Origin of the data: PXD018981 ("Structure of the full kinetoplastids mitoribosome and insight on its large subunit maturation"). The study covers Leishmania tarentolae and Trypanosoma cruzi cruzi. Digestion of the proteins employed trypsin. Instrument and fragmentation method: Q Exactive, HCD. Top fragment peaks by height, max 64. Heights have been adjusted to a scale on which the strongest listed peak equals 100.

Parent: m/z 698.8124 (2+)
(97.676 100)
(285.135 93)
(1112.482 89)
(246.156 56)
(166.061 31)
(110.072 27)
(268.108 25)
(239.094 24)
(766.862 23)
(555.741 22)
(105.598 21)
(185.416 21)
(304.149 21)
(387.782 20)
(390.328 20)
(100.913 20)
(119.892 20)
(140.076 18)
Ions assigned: y2 +AR = 246.156, y10 = 1112.482, b2 +FH = 285.135, H immonium = 110.072
Best candidate: FHPSHQAAC[Carbamidomethyl]DAR [low]